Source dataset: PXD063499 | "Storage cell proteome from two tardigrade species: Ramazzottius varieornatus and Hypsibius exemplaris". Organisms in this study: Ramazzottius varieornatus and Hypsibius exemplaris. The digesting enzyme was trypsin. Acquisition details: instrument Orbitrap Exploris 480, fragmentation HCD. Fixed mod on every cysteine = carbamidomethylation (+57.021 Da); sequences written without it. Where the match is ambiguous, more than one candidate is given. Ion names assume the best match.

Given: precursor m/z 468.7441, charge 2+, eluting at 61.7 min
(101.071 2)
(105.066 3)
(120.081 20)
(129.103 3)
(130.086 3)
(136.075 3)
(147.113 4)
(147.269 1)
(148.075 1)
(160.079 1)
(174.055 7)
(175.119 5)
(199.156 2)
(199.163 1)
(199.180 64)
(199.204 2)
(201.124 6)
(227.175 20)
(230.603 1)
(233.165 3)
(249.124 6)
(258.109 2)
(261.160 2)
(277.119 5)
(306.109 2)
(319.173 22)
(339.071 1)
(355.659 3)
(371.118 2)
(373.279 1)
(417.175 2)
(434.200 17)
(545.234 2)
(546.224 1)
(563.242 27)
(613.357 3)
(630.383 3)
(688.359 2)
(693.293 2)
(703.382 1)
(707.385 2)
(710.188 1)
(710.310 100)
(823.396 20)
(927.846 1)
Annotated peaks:
| m/z | ion |
|---|---|
| 175.119 | y1 |
| 319.173 | y3 |
| 434.200 | y4 |
| 563.242 | y5 |
| 710.310 | y6 |
| 355.659 | y6(2+) |
| 823.396 | y7 |
| 227.175 | b2 |
| 417.175 | y4-17 |
| 545.234 | y5-18 |
| 199.180 | a2 |
| 233.165 | int LF-28 |
| 249.124 | int FE-28 |
| 261.160 | int LF |
| 277.119 | int FE |
| 120.081 | Imm-F |
Rank 1: LLFEDGSR (secure, 99%)
PTMs: none | Monoisotopic mass: 935.4712 Da | Bond coverage: 6 of 7 | Protein: phosphoglucomutase (alpha-D-glucose-1,6-bisphosphate-dependent) (RvY_19258-1, A0A1D1W9X9) | Position in protein: 496-503 | Neutral mass: 935.474 Da